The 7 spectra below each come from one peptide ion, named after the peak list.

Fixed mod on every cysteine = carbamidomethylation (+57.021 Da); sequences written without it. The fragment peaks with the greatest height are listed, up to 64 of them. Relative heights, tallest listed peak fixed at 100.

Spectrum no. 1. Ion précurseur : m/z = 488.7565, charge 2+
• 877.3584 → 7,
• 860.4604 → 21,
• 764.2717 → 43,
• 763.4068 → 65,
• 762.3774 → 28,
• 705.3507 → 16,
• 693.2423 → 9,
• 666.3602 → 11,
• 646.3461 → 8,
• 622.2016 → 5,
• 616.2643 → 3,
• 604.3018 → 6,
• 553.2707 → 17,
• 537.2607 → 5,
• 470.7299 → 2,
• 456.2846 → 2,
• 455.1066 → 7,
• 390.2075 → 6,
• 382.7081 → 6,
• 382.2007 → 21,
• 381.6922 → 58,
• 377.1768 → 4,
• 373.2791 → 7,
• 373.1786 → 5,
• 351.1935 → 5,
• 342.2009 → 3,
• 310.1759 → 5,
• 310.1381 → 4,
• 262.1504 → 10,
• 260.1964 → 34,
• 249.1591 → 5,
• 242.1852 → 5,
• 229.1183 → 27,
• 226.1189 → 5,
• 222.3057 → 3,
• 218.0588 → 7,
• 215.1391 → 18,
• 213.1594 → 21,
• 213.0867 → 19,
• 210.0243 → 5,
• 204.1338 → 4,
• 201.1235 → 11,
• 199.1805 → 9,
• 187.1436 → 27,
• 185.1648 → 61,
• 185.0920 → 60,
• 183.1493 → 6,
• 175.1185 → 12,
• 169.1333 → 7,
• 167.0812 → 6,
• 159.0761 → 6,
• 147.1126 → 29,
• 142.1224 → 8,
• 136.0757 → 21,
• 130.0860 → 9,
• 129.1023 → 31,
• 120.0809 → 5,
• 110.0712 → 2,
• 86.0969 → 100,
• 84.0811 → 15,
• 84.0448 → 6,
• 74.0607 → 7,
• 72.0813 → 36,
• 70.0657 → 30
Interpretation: TGLTNLDSR - 0.90
Elemental formula: C39H69N13O16
Share of listed intensity explained: 15%
Annotation:
• 877.3584 → 7 <none>,
• 860.4604 → 21 <none>,
• 764.2717 → 43 <none>,
• 763.4068 → 65 <none>,
• 762.3774 → 28 <none>,
• 705.3507 → 16 <y6>,
• 693.2423 → 9 <none>,
• 666.3602 → 11 <none>,
• 646.3461 → 8 <none>,
• 622.2016 → 5 <none>,
• 616.2643 → 3 <none>,
• 604.3018 → 6 <y5>,
• 553.2707 → 17 <none>,
• 537.2607 → 5 <none>,
• 470.7299 → 2 <none>,
• 456.2846 → 2 <none>,
• 455.1066 → 7 <none>,
• 390.2075 → 6 <none>,
• 382.7081 → 6 <none>,
• 382.2007 → 21 <none>,
• 381.6922 → 58 <none>,
• 377.1768 → 4 <y3>,
• 373.2791 → 7 <none>,
• 373.1786 → 5 <none>,
• 351.1935 → 5 <none>,
• 342.2009 → 3 <none>,
• 310.1759 → 5 <none>,
• 310.1381 → 4 <none>,
• 262.1504 → 10 <y2>,
• 260.1964 → 34 <none>,
• 249.1591 → 5 <none>,
• 242.1852 → 5 <none>,
• 229.1183 → 27 <none>,
• 226.1189 → 5 <none>,
• 222.3057 → 3 <none>,
• 218.0588 → 7 <none>,
• 215.1391 → 18 <none>,
• 213.1594 → 21 <none>,
• 213.0867 → 19 <none>,
• 210.0243 → 5 <none>,
• 204.1338 → 4 <none>,
• 201.1235 → 11 <none>,
• 199.1805 → 9 <none>,
• 187.1436 → 27 <none>,
• 185.1648 → 61 <none>,
• 185.0920 → 60 <none>,
• 183.1493 → 6 <none>,
• 175.1185 → 12 <y1>,
• 169.1333 → 7 <none>,
• 167.0812 → 6 <none>,
• 159.0761 → 6 <b2>,
• 147.1126 → 29 <none>,
• 142.1224 → 8 <none>,
• 136.0757 → 21 <none>,
• 130.0860 → 9 <none>,
• 129.1023 → 31 <none>,
• 120.0809 → 5 <none>,
• 110.0712 → 2 <none>,
• 86.0969 → 100 <Imm-L/I>,
• 84.0811 → 15 <none>,
• 84.0448 → 6 <none>,
• 74.0607 → 7 <a1>,
• 72.0813 → 36 <none>,
• 70.0657 → 30 <none>

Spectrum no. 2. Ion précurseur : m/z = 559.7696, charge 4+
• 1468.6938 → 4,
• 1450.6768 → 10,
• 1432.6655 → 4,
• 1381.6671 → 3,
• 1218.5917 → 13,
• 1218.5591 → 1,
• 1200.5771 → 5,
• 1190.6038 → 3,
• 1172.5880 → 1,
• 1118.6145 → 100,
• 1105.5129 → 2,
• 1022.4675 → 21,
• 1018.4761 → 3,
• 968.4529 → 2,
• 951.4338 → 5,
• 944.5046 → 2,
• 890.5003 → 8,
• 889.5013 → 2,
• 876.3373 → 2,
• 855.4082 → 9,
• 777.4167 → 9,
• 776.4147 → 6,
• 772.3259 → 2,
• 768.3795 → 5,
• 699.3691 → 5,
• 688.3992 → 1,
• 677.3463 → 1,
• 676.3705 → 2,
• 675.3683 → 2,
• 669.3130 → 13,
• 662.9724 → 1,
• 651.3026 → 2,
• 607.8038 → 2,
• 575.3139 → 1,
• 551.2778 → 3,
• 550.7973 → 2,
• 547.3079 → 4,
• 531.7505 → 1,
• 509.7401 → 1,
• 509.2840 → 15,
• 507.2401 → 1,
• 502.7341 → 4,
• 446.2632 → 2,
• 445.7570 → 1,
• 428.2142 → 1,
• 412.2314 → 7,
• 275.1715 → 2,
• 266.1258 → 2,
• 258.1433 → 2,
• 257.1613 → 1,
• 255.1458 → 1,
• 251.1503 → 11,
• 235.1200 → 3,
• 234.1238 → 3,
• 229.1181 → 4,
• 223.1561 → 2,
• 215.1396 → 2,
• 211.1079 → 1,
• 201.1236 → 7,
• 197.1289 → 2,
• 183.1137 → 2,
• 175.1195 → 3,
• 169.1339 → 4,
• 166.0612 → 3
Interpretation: LHTFEGHEAPVYSVCPHQK - 0.99
Elemental formula: C100H146N28O29S
Share of listed intensity explained: 41%
Annotation:
• 1468.6938 → 4 <b13>,
• 1450.6768 → 10 <b13-18>,
• 1432.6655 → 4 <none>,
• 1381.6671 → 3 <b12>,
• 1218.5917 → 13 <b11>,
• 1218.5591 → 1 <none>,
• 1200.5771 → 5 <b11-18>,
• 1190.6038 → 3 <a11>,
• 1172.5880 → 1 <none>,
• 1118.6145 → 100 <none>,
• 1105.5129 → 2 <none>,
• 1022.4675 → 21 <b9>,
• 1018.4761 → 3 <y8>,
• 968.4529 → 2 <none>,
• 951.4338 → 5 <b8>,
• 944.5046 → 2 <none>,
• 890.5003 → 8 <none>,
• 889.5013 → 2 <none>,
• 876.3373 → 2 <none>,
• 855.4082 → 9 <y7>,
• 777.4167 → 9 <none>,
• 776.4147 → 6 <none>,
• 772.3259 → 2 <none>,
• 768.3795 → 5 <y6>,
• 699.3691 → 5 <none>,
• 688.3992 → 1 <none>,
• 677.3463 → 1 <none>,
• 676.3705 → 2 <none>,
• 675.3683 → 2 <none>,
• 669.3130 → 13 <y5>,
• 662.9724 → 1 <none>,
• 651.3026 → 2 <none>,
• 607.8038 → 2 <y10^2>,
• 575.3139 → 1 <none>,
• 551.2778 → 3 <none>,
• 550.7973 → 2 <none>,
• 547.3079 → 4 <none>,
• 531.7505 → 1 <none>,
• 509.7401 → 1 <y8^2>,
• 509.2840 → 15 <y4>,
• 507.2401 → 1 <none>,
• 502.7341 → 4 <b9-18^2>,
• 446.2632 → 2 <none>,
• 445.7570 → 1 <none>,
• 428.2142 → 1 <y7^2>,
• 412.2314 → 7 <y3>,
• 275.1715 → 2 <y2>,
• 266.1258 → 2 <none>,
• 258.1433 → 2 <y2-17>,
• 257.1613 → 1 <y2-18>,
• 255.1458 → 1 <y4^2>,
• 251.1503 → 11 <b2>,
• 235.1200 → 3 <none>,
• 234.1238 → 3 <none>,
• 229.1181 → 4 <none>,
• 223.1561 → 2 <a2>,
• 215.1396 → 2 <none>,
• 211.1079 → 1 <none>,
• 201.1236 → 7 <none>,
• 197.1289 → 2 <none>,
• 183.1137 → 2 <none>,
• 175.1195 → 3 <none>,
• 169.1339 → 4 <none>,
• 166.0612 → 3 <none>

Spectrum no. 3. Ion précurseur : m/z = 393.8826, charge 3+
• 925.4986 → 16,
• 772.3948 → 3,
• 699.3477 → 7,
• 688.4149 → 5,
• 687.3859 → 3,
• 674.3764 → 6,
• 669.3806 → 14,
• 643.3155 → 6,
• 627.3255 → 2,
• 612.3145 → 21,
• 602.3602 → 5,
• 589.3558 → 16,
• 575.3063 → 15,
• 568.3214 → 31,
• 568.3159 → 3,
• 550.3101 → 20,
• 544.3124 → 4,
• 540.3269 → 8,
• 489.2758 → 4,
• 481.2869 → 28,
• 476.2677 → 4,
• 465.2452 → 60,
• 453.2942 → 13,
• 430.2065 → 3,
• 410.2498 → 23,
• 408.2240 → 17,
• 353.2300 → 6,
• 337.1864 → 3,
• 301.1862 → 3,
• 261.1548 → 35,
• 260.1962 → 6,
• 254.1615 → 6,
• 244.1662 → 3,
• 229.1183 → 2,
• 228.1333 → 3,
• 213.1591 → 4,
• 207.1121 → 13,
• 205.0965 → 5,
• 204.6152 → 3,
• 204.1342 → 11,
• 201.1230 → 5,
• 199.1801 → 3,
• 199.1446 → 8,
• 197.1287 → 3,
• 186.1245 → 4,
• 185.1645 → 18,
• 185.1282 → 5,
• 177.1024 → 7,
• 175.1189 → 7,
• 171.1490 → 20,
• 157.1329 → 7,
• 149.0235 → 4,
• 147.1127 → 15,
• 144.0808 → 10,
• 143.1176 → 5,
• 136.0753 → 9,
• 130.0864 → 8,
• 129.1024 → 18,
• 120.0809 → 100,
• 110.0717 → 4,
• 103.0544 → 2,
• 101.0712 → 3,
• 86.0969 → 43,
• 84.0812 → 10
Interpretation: RPVGASFGFGGK - 0.99
Elemental formula: C54H82N16O14
Share of listed intensity explained: 61%
Annotation:
• 925.4986 → 16 <none>,
• 772.3948 → 3 <none>,
• 699.3477 → 7 <y7>,
• 688.4149 → 5 <none>,
• 687.3859 → 3 <none>,
• 674.3764 → 6 <none>,
• 669.3806 → 14 <none>,
• 643.3155 → 6 <none>,
• 627.3255 → 2 <none>,
• 612.3145 → 21 <y6>,
• 602.3602 → 5 <none>,
• 589.3558 → 16 <none>,
• 575.3063 → 15 <none>,
• 568.3214 → 31 <b6>,
• 568.3159 → 3 <none>,
• 550.3101 → 20 <b6-18>,
• 544.3124 → 4 <none>,
• 540.3269 → 8 <a6>,
• 489.2758 → 4 <none>,
• 481.2869 → 28 <b5>,
• 476.2677 → 4 <none>,
• 465.2452 → 60 <y5>,
• 453.2942 → 13 <a5>,
• 430.2065 → 3 <none>,
• 410.2498 → 23 <b4>,
• 408.2240 → 17 <y4>,
• 353.2300 → 6 <b3>,
• 337.1864 → 3 <none>,
• 301.1862 → 3 <none>,
• 261.1548 → 35 <y3>,
• 260.1962 → 6 <none>,
• 254.1615 → 6 <b2>,
• 244.1662 → 3 <none>,
• 229.1183 → 2 <none>,
• 228.1333 → 3 <int VGA>,
• 213.1591 → 4 <none>,
• 207.1121 → 13 <none>,
• 205.0965 → 5 <int FG>,
• 204.6152 → 3 <y4^2>,
• 204.1342 → 11 <y2>,
• 201.1230 → 5 <none>,
• 199.1801 → 3 <none>,
• 199.1446 → 8 <none>,
• 197.1287 → 3 <int PV>,
• 186.1245 → 4 <y2-18>,
• 185.1645 → 18 <none>,
• 185.1282 → 5 <none>,
• 177.1024 → 7 <int FG-28>,
• 175.1189 → 7 <none>,
• 171.1490 → 20 <none>,
• 157.1329 → 7 <none>,
• 149.0235 → 4 <none>,
• 147.1127 → 15 <y1>,
• 144.0808 → 10 <none>,
• 143.1176 → 5 <none>,
• 136.0753 → 9 <none>,
• 130.0864 → 8 <y1-17>,
• 129.1024 → 18 <y1-18>,
• 120.0809 → 100 <Imm-F>,
• 110.0717 → 4 <none>,
• 103.0544 → 2 <none>,
• 101.0712 → 3 <none>,
• 86.0969 → 43 <none>,
• 84.0812 → 10 <Imm-K-17>

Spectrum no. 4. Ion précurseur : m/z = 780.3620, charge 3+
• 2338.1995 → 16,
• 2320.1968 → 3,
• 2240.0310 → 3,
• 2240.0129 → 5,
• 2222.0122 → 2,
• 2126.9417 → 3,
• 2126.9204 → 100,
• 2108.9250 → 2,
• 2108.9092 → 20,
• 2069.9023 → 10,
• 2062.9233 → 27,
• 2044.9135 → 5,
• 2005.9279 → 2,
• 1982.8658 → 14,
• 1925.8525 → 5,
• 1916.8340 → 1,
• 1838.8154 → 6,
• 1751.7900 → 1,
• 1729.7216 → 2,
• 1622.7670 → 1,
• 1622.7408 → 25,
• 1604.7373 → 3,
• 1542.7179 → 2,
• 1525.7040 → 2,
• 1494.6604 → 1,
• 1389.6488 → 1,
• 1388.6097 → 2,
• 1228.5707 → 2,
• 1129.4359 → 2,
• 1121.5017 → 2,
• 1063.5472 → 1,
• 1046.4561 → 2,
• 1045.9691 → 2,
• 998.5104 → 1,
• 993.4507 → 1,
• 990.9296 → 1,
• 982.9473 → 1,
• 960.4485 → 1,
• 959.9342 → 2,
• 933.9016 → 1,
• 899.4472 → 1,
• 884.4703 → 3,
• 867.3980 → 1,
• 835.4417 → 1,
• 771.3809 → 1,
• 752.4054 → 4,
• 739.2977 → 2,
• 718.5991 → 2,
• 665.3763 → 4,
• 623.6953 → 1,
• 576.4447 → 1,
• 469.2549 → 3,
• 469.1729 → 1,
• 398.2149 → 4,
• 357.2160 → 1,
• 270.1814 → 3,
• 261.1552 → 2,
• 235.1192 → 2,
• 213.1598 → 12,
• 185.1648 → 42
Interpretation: VIGSGSSEPHCTEVM[Oxidation]SPVAHNK - 0.99
Elemental formula: C96H155N29O35S2
Share of listed intensity explained: 81%
Annotation:
• 2338.1995 → 16 <none>,
• 2320.1968 → 3 <none>,
• 2240.0310 → 3 <none>,
• 2240.0129 → 5 <y21>,
• 2222.0122 → 2 <y21-18>,
• 2126.9417 → 3 <none>,
• 2126.9204 → 100 <y20>,
• 2108.9250 → 2 <none>,
• 2108.9092 → 20 <y20-18>,
• 2069.9023 → 10 <y19>,
• 2062.9233 → 27 <y20-64>,
• 2044.9135 → 5 <none>,
• 2005.9279 → 2 <none>,
• 1982.8658 → 14 <y18>,
• 1925.8525 → 5 <y17>,
• 1916.8340 → 1 <none>,
• 1838.8154 → 6 <y16>,
• 1751.7900 → 1 <y15>,
• 1729.7216 → 2 <none>,
• 1622.7670 → 1 <none>,
• 1622.7408 → 25 <y14>,
• 1604.7373 → 3 <y14-18>,
• 1542.7179 → 2 <none>,
• 1525.7040 → 2 <y13>,
• 1494.6604 → 1 <none>,
• 1389.6488 → 1 <none>,
• 1388.6097 → 2 <none>,
• 1228.5707 → 2 <none>,
• 1129.4359 → 2 <none>,
• 1121.5017 → 2 <none>,
• 1063.5472 → 1 <y10-64>,
• 1046.4561 → 2 <none>,
• 1045.9691 → 2 <none>,
• 998.5104 → 1 <y9>,
• 993.4507 → 1 <none>,
• 990.9296 → 1 <none>,
• 982.9473 → 1 <none>,
• 960.4485 → 1 <none>,
• 959.9342 → 2 <none>,
• 933.9016 → 1 <none>,
• 899.4472 → 1 <y8>,
• 884.4703 → 3 <none>,
• 867.3980 → 1 <y15-18^2>,
• 835.4417 → 1 <y8-64>,
• 771.3809 → 1 <none>,
• 752.4054 → 4 <y7>,
• 739.2977 → 2 <none>,
• 718.5991 → 2 <none>,
• 665.3763 → 4 <y6>,
• 623.6953 → 1 <none>,
• 576.4447 → 1 <none>,
• 469.2549 → 3 <y4>,
• 469.1729 → 1 <none>,
• 398.2149 → 4 <y3>,
• 357.2160 → 1 <b4>,
• 270.1814 → 3 <b3>,
• 261.1552 → 2 <y2>,
• 235.1192 → 2 <int PH>,
• 213.1598 → 12 <b2>,
• 185.1648 → 42 <a2>

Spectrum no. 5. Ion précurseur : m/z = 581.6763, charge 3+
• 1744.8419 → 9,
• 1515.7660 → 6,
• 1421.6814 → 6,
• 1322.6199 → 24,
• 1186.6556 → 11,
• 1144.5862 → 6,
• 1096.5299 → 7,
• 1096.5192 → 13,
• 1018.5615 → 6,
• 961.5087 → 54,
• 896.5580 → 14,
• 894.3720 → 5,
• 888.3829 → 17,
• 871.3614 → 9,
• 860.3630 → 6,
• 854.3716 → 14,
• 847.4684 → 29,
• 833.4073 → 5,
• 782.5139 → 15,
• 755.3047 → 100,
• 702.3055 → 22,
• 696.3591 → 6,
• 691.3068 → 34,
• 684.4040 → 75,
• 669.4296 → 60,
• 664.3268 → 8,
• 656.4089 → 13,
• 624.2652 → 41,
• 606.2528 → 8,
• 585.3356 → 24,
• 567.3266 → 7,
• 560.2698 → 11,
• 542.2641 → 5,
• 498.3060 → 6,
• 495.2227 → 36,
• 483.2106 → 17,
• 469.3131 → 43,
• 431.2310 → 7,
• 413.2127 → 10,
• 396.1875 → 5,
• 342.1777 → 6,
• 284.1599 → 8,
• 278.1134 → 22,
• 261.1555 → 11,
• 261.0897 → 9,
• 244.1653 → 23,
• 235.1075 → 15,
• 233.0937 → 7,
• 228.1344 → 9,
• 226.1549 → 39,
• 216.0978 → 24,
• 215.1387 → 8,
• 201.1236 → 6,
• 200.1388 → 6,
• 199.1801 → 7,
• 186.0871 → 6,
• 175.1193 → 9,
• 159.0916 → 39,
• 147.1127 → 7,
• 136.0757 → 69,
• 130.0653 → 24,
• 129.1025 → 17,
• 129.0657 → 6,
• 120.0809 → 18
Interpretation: RVIESVYNISLPKPK - 0.99
Elemental formula: C80H135N21O22
Share of listed intensity explained: 43%
Annotation:
• 1744.8419 → 9 <none>,
• 1515.7660 → 6 <none>,
• 1421.6814 → 6 <none>,
• 1322.6199 → 24 <none>,
• 1186.6556 → 11 <none>,
• 1144.5862 → 6 <none>,
• 1096.5299 → 7 <none>,
• 1096.5192 → 13 <none>,
• 1018.5615 → 6 <none>,
• 961.5087 → 54 <b8>,
• 896.5580 → 14 <y8>,
• 894.3720 → 5 <none>,
• 888.3829 → 17 <none>,
• 871.3614 → 9 <none>,
• 860.3630 → 6 <none>,
• 854.3716 → 14 <none>,
• 847.4684 → 29 <b7>,
• 833.4073 → 5 <none>,
• 782.5139 → 15 <y7>,
• 755.3047 → 100 <none>,
• 702.3055 → 22 <none>,
• 696.3591 → 6 <none>,
• 691.3068 → 34 <none>,
• 684.4040 → 75 <b6>,
• 669.4296 → 60 <y6>,
• 664.3268 → 8 <none>,
• 656.4089 → 13 <a6>,
• 624.2652 → 41 <none>,
• 606.2528 → 8 <none>,
• 585.3356 → 24 <b5>,
• 567.3266 → 7 <b5-18>,
• 560.2698 → 11 <none>,
• 542.2641 → 5 <none>,
• 498.3060 → 6 <b4>,
• 495.2227 → 36 <none>,
• 483.2106 → 17 <none>,
• 469.3131 → 43 <y4>,
• 431.2310 → 7 <none>,
• 413.2127 → 10 <none>,
• 396.1875 → 5 <none>,
• 342.1777 → 6 <none>,
• 284.1599 → 8 <none>,
• 278.1134 → 22 <none>,
• 261.1555 → 11 <none>,
• 261.0897 → 9 <none>,
• 244.1653 → 23 <y2>,
• 235.1075 → 15 <none>,
• 233.0937 → 7 <none>,
• 228.1344 → 9 <none>,
• 226.1549 → 39 <y2-18>,
• 216.0978 → 24 <none>,
• 215.1387 → 8 <none>,
• 201.1236 → 6 <none>,
• 200.1388 → 6 <none>,
• 199.1801 → 7 <none>,
• 186.0871 → 6 <none>,
• 175.1193 → 9 <none>,
• 159.0916 → 39 <none>,
• 147.1127 → 7 <y1>,
• 136.0757 → 69 <Imm-Y>,
• 130.0653 → 24 <none>,
• 129.1025 → 17 <y1-18>,
• 129.0657 → 6 <none>,
• 120.0809 → 18 <b2-17^2>

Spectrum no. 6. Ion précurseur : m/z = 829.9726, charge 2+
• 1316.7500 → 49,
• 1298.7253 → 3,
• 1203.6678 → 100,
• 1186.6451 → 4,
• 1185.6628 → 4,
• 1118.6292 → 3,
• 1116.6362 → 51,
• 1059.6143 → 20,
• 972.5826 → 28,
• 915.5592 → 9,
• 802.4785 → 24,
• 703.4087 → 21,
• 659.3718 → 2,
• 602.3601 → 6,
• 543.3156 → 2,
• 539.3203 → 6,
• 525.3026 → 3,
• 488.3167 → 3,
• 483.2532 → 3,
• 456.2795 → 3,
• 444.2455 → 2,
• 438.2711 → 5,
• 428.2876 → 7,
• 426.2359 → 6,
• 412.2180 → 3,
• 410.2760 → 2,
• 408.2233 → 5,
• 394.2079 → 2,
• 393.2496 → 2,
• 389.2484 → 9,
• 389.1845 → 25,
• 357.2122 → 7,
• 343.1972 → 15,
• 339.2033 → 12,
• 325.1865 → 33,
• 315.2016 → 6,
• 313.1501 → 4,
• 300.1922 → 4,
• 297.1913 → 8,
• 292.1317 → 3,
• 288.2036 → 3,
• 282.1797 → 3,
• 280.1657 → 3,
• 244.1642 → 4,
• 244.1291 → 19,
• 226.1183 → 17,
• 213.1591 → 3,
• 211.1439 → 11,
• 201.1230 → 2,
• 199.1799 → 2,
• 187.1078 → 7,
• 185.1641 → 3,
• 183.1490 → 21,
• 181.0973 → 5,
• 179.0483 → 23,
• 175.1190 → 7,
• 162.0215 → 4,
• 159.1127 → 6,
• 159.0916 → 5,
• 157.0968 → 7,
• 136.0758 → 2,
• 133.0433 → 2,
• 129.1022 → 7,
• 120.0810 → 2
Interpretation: GVSVLSGSGLVTNVTLR - 0.99
Elemental formula: C71H127N21O24
Share of listed intensity explained: 74%
Taxon: Arabidopsis thaliana
Annotation:
• 1316.7500 → 49 <y13>,
• 1298.7253 → 3 <none>,
• 1203.6678 → 100 <y12>,
• 1186.6451 → 4 <y12-17>,
• 1185.6628 → 4 <y12-18>,
• 1118.6292 → 3 <none>,
• 1116.6362 → 51 <y11>,
• 1059.6143 → 20 <y10>,
• 972.5826 → 28 <y9>,
• 915.5592 → 9 <y8>,
• 802.4785 → 24 <y7>,
• 703.4087 → 21 <y6>,
• 659.3718 → 2 <none>,
• 602.3601 → 6 <y5>,
• 543.3156 → 2 <b6>,
• 539.3203 → 6 <none>,
• 525.3026 → 3 <b6-18>,
• 488.3167 → 3 <y4>,
• 483.2532 → 3 <none>,
• 456.2795 → 3 <b5>,
• 444.2455 → 2 <none>,
• 438.2711 → 5 <b5-18>,
• 428.2876 → 7 <a5>,
• 426.2359 → 6 <none>,
• 412.2180 → 3 <none>,
• 410.2760 → 2 <none>,
• 408.2233 → 5 <none>,
• 394.2079 → 2 <none>,
• 393.2496 → 2 <none>,
• 389.2484 → 9 <y3>,
• 389.1845 → 25 <none>,
• 357.2122 → 7 <int VLSG>,
• 343.1972 → 15 <b4>,
• 339.2033 → 12 <none>,
• 325.1865 → 33 <b4-18>,
• 315.2016 → 6 <a4>,
• 313.1501 → 4 <none>,
• 300.1922 → 4 <int SVL>,
• 297.1913 → 8 <none>,
• 292.1317 → 3 <none>,
• 288.2036 → 3 <y2>,
• 282.1797 → 3 <int SVL-18>,
• 280.1657 → 3 <none>,
• 244.1642 → 4 <none>,
• 244.1291 → 19 <b3>,
• 226.1183 → 17 <b3-18>,
• 213.1591 → 3 <int VL>,
• 211.1439 → 11 <none>,
• 201.1230 → 2 <int LS>,
• 199.1799 → 2 <none>,
• 187.1078 → 7 <int VS>,
• 185.1641 → 3 <int VL-28>,
• 183.1490 → 21 <none>,
• 181.0973 → 5 <none>,
• 179.0483 → 23 <none>,
• 175.1190 → 7 <y1>,
• 162.0215 → 4 <none>,
• 159.1127 → 6 <int VS-28>,
• 159.0916 → 5 <none>,
• 157.0968 → 7 <b2>,
• 136.0758 → 2 <none>,
• 133.0433 → 2 <none>,
• 129.1022 → 7 <a2>,
• 120.0810 → 2 <none>

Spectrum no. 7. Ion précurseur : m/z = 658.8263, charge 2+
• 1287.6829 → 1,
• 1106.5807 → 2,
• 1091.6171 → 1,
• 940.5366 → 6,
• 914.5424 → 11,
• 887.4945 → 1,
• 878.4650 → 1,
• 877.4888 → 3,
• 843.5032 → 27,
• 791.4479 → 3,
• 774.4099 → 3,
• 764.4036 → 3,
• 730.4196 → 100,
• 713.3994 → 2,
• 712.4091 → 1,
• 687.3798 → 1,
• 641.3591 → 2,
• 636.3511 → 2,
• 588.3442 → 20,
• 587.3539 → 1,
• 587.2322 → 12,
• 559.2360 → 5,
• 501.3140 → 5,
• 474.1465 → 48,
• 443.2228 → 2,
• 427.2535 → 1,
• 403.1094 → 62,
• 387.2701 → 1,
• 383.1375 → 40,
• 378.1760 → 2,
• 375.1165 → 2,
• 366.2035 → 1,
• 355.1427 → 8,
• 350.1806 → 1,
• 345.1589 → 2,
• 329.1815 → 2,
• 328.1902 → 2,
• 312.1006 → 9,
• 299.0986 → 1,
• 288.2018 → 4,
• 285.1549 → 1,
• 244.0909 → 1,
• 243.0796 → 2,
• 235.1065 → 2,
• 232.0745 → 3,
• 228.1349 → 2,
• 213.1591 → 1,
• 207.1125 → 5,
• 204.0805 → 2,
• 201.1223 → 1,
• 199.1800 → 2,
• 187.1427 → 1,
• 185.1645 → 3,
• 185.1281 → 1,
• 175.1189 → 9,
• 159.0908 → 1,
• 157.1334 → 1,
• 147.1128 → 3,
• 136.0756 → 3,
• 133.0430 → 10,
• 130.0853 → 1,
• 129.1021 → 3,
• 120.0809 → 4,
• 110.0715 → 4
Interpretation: [Gln->pyro-Glu]-QMCAIAASNVIR - 0.99
Elemental formula: C54H93N17O17S2
Share of listed intensity explained: 71%
Annotation:
• 1287.6829 → 1 <none>,
• 1106.5807 → 2 <none>,
• 1091.6171 → 1 <none>,
• 940.5366 → 6 <none>,
• 914.5424 → 11 <y9>,
• 887.4945 → 1 <none>,
• 878.4650 → 1 <none>,
• 877.4888 → 3 <none>,
• 843.5032 → 27 <y8>,
• 791.4479 → 3 <none>,
• 774.4099 → 3 <none>,
• 764.4036 → 3 <none>,
• 730.4196 → 100 <y7>,
• 713.3994 → 2 <y7-17>,
• 712.4091 → 1 <y7-18>,
• 687.3798 → 1 <none>,
• 641.3591 → 2 <none>,
• 636.3511 → 2 <none>,
• 588.3442 → 20 <y5>,
• 587.3539 → 1 <none>,
• 587.2322 → 12 <b5>,
• 559.2360 → 5 <a5>,
• 501.3140 → 5 <y4>,
• 474.1465 → 48 <b4>,
• 443.2228 → 2 <none>,
• 427.2535 → 1 <none>,
• 403.1094 → 62 <b3>,
• 387.2701 → 1 <y3>,
• 383.1375 → 40 <none>,
• 378.1760 → 2 <none>,
• 375.1165 → 2 <a3>,
• 366.2035 → 1 <none>,
• 355.1427 → 8 <none>,
• 350.1806 → 1 <none>,
• 345.1589 → 2 <int CAI>,
• 329.1815 → 2 <none>,
• 328.1902 → 2 <none>,
• 312.1006 → 9 <none>,
• 299.0986 → 1 <none>,
• 288.2018 → 4 <y2>,
• 285.1549 → 1 <none>,
• 244.0909 → 1 <none>,
• 243.0796 → 2 <b2>,
• 235.1065 → 2 <none>,
• 232.0745 → 3 <int CA>,
• 228.1349 → 2 <none>,
• 213.1591 → 1 <int VI>,
• 207.1125 → 5 <none>,
• 204.0805 → 2 <int CA-28>,
• 201.1223 → 1 <none>,
• 199.1800 → 2 <none>,
• 187.1427 → 1 <none>,
• 185.1645 → 3 <int VI-28>,
• 185.1281 → 1 <int AI>,
• 175.1189 → 9 <y1>,
• 159.0908 → 1 <none>,
• 157.1334 → 1 <int AI-28>,
• 147.1128 → 3 <none>,
• 136.0756 → 3 <none>,
• 133.0430 → 10 <Imm-C(cam)>,
• 130.0853 → 1 <none>,
• 129.1021 → 3 <none>,
• 120.0809 → 4 <none>,
• 110.0715 → 4 <none>

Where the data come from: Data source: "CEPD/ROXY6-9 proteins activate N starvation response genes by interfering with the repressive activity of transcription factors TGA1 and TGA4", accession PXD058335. The sample material stems from Arabidopsis thaliana. Proximity labeling (TurboID) was used to identify proteins near the glutaredoxin-like protein ROXY9/CEPD in Arabidopsis roots, to understand how CEPDs activate nitrogen starvation response genes through TGA1/TGA4 transcription factors. Roots from UBQ10:HA2-TurboID-ROXY9 lines (cepd quadruple mutant background) and a UBQ10:HA2-TurboID control line, grown under full-nutrition or full-to-low nitrogen transfer regimes, were biotin-labeled in 4 independent experiments. Roots labeled with 150 µM biotin for 1 h; streptavidin bead enrichment of biotinylated proteins, SDS-PAGE in-gel trypsin digest, C18 StageTip cleanup; nanoLC-MS/MS on Q Exactive HF, DDA top10 HCD. Digestion enzyme: trypsin. MS used: Q Exactive HF. Multiply charged fragments may be listed at their singly charged m/z, since the data were charge-deconvoluted.